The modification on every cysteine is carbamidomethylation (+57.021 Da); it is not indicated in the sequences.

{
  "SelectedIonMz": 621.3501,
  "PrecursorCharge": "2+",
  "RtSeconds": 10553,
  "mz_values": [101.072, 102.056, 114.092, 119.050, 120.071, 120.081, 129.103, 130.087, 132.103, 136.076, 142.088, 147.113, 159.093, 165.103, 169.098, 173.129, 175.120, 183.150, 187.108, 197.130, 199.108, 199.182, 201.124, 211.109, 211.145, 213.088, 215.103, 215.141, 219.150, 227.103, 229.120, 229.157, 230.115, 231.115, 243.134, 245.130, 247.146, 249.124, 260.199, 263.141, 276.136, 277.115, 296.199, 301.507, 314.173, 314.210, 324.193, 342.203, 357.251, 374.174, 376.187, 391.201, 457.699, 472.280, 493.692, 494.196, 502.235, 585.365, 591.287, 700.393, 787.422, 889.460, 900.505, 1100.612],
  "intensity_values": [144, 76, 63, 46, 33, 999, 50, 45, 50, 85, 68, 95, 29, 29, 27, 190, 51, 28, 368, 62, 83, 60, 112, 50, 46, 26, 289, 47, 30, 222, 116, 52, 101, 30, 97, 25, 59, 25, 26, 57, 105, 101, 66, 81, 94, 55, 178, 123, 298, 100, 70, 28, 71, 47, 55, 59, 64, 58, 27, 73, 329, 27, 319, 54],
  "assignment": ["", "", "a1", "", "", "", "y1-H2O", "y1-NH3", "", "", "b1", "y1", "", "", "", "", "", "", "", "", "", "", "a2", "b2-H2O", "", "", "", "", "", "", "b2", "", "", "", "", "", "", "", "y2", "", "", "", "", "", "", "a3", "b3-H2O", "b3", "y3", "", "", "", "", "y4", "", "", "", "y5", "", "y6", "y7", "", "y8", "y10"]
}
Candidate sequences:
#1 (ac)-VSIISDLDPLK, 0.50
#2 (ac)-VSLISDLDPLK, 0.50

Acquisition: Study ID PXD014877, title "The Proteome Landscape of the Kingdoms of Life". Recorded for this sample: organism: Gallus gallus; fraction: high-pH fraction 7. Digested with trypsin. Measured on Q Exactive (HCD).